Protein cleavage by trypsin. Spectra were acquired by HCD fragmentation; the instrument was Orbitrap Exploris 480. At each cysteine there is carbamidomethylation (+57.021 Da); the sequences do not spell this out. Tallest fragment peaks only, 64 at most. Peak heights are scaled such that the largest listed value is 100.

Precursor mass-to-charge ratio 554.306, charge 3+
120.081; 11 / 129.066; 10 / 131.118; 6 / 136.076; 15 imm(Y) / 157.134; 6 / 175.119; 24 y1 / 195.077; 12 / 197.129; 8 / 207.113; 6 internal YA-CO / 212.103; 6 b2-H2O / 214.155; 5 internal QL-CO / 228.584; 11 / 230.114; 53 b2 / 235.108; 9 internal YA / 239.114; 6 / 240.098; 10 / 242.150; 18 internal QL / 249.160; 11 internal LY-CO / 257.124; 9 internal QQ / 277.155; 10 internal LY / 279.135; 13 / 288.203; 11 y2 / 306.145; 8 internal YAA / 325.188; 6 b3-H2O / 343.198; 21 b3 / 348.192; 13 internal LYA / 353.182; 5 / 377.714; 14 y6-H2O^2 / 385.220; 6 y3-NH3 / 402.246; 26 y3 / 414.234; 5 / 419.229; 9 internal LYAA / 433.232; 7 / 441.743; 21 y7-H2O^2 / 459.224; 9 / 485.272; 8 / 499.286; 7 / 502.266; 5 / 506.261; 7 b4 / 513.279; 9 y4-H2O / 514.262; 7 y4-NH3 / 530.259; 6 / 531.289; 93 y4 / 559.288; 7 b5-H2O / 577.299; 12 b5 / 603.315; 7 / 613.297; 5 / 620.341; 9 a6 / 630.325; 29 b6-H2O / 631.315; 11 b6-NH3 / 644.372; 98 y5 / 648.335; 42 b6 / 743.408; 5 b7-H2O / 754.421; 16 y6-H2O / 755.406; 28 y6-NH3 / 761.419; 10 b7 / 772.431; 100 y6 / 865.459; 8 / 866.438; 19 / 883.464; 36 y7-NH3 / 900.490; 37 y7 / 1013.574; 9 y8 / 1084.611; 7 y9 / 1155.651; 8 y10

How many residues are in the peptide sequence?
14 residues.

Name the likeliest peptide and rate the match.
TQLYAALQQIENLR
How sure: secure, 99%

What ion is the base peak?
mz=772.431; ion=y6; description=the last 6 residues (QIENLR), charge 1+

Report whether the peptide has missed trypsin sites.
Missed cleavages: none.